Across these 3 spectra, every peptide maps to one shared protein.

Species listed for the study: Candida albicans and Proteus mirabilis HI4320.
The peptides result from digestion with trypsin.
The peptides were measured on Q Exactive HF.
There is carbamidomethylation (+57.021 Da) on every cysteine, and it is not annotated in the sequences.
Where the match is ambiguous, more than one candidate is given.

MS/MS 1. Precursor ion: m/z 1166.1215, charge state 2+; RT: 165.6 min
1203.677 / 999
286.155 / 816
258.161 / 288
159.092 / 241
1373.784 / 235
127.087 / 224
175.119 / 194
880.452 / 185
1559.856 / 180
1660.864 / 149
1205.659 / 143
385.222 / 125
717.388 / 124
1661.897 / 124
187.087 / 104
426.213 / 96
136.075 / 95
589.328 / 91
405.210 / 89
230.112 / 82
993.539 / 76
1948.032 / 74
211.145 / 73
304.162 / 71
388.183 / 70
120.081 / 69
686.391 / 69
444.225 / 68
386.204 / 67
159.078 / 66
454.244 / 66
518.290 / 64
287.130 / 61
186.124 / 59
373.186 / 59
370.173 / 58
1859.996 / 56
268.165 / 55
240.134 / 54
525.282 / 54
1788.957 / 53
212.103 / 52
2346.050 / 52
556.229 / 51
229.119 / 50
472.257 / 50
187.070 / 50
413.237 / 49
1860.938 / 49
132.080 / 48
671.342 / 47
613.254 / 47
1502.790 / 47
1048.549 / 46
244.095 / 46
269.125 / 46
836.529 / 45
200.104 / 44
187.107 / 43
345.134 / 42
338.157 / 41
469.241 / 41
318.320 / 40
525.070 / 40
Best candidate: VWVSAQTGEGIPLLYQALTER
How sure: 0.99
Not ruled out: -
Explained peaks: 175.119 is y1; 304.162 is y2; 405.210 is y3; 518.290 is y4; 589.328 is y5; 717.388 is y6; 880.452 is y7; 993.539 is y8; 1203.677 is y10; 1373.784 is y12; 1559.856 is y14; 1660.864 is y15; 1788.957 is y16; 1859.996 is y17; 286.155 is b2; 385.222 is b3; 472.257 is b4; 671.342 is b6; 287.130 is y2-NH3; 388.183 is y3-NH3; 454.244 is b4-H2O; 525.282 is b5-H2O; 258.161 is a2; 159.078 is int SA; 187.070 is int GE; 187.107 is int VS; 200.104 is int AQ; 211.145 is int IP; 212.103 is int QT-H2O; 230.112 is int QT; 244.095 is int GEG; 268.165 is int GIP; 373.186 is int WVS; 386.204 is int VSAQ; 444.225 is int WVSA; 686.391 is int PLLYQA; 136.075 is Imm-Y; 159.092 is Imm-W

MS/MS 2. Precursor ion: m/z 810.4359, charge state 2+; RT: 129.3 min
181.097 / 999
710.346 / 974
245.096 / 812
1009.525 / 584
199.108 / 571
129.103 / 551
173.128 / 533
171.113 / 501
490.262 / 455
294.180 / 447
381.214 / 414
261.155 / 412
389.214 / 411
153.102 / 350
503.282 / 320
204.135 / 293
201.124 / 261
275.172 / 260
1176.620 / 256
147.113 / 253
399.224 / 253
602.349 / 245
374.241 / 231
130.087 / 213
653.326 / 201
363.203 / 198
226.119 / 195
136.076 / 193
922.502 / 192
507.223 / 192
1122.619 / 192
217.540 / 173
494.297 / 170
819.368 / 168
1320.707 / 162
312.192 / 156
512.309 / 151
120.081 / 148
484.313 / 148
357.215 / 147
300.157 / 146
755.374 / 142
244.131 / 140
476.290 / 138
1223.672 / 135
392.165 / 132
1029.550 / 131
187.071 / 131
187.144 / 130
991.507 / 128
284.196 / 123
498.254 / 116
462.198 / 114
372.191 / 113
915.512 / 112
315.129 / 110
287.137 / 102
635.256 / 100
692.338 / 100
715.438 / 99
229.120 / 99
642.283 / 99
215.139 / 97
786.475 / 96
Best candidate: ADIPTLSLVGYTNAGK
How sure: 0.99
Not ruled out: -
Explained peaks: 147.113 is y1; 204.135 is y2; 275.172 is y3; 389.214 is y4; 490.262 is y5; 653.326 is y6; 710.346 is y7; 922.502 is y9; 1009.525 is y10; 1122.619 is y11; 1223.672 is y12; 1320.707 is y13; 187.071 is b2; 300.157 is b3; 498.254 is b5; 129.103 is y1-H2O; 130.087 is y1-NH3; 372.191 is y4-NH3; 692.338 is y7-H2O; 287.137 is int TNA; 294.180 is int IPT-H2O; 312.192 is int IPT; 357.215 is int SLVG; 399.224 is int PTLS; 512.309 is int PTLSL; 136.076 is Imm-Y
Likely also present: TVPM[Oxidation]FNEALVELNK [z=2] - 201.124 is b2; 261.155 is y2; 374.241 is y3; 503.282 is y4; 602.349 is y5; 715.438 is y6; 786.475 is y7; 915.512 is y8; 1176.620 is y10

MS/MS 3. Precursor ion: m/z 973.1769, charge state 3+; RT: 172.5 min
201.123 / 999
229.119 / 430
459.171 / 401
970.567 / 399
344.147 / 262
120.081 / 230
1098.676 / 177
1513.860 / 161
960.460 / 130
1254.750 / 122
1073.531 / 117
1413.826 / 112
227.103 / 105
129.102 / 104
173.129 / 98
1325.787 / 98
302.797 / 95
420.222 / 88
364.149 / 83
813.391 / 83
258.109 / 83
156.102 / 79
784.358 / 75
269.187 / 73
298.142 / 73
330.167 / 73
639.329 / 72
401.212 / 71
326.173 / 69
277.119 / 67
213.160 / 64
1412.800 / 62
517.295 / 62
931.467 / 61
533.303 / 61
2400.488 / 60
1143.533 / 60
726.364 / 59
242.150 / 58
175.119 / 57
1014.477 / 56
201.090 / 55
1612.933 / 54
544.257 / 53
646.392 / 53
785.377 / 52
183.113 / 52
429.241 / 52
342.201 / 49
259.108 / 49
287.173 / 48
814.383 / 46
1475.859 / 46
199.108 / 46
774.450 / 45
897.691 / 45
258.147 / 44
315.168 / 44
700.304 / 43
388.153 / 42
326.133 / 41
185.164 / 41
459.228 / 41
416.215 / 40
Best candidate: DIDDLQEFESLVTSAGVKPVQIITGSR
How sure: 0.99
Not ruled out: -
Explained peaks: 175.119 is y1; 420.222 is y4; 533.303 is y5; 646.392 is y6; 774.450 is y7; 970.567 is y9; 1098.676 is y10; 1254.750 is y12; 1325.787 is y13; 1412.800 is y14; 1513.860 is y15; 1612.933 is y16; 229.119 is b2; 344.147 is b3; 459.171 is b4; 700.304 is b6; 258.147 is y5-H2O²⁺; 326.133 is b3-H2O; 1014.477 is b19-NH3²⁺; 201.123 is a2; 185.164 is int LV-CO; 213.160 is int LV; 242.150 is int LQ; 258.109 is int QE; 259.108 is int EF-H2O; 277.119 is int EF; 315.168 is int SAGV; 330.167 is int ESL; 364.149 is int FES; 120.081 is Imm-F

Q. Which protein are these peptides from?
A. GTPase HflX (hflX, B4F267, Proteus mirabilis).

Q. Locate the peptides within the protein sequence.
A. DIDDLQEFESLVTSAGVKPVQIITGSR (23-49), ADIPTLSLVGYTNAGK (195-210), VWVSAQTGEGIPLLYQALTER (340-360).

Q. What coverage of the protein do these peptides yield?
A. A total of 64 of 427 residues (15%).